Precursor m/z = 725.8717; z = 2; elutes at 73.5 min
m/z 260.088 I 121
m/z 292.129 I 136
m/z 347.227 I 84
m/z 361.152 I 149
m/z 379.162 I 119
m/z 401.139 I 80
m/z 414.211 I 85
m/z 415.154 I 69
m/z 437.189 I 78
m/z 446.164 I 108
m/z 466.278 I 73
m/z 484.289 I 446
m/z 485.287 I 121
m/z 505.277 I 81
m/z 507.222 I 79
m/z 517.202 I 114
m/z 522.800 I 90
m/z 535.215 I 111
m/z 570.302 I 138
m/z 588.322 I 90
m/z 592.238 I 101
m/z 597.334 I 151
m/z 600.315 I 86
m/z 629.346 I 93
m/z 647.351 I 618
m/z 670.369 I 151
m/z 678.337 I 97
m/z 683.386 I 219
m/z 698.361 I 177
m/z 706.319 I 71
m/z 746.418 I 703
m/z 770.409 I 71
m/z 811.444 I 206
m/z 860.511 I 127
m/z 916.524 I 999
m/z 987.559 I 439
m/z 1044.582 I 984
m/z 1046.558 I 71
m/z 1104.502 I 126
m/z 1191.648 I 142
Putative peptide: GDSFGAGIVYHLSK (confidence 0.99)
Formula: C66H99N17O20
Monoisotopic mass: 1449.7252 Da
Intensity explained: 72%
Backbone bonds with an ion: 9 of 13
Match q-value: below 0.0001
From protein: Excitatory amino acid transporter 2 (SLC1A2, P43004)
Location: 485-498
Protein's organism: Homo sapiens
Precursor neutral mass: 1449.729 Da
Fragment annotation:
b3+: 260.088
internal-SFG: 292.129
y3+: 347.227
internal-YHL: 414.211
b5-H2O+: 446.164
y4-H2O+: 466.278
y4+: 484.289
y9-H2O++: 485.287
a6+: 507.222
b6-H2O+: 517.202
y10++: 522.800
b6+: 535.215
b7+: 592.238
y5-H2O+: 629.346
y5+: 647.351
y6+: 746.418
y8+: 916.524
y9+: 987.559
y10+: 1044.582
b11+: 1104.502
y11+: 1191.648

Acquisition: Organism(s): Homo sapiens. The sample: material: cerebral cortex; clinical group: chronic traumatic encephalopathy; extract: sarkosyl-insoluble fraction. Enzyme used for proteolysis: trypsin. Instrument used: timsTOF Pro.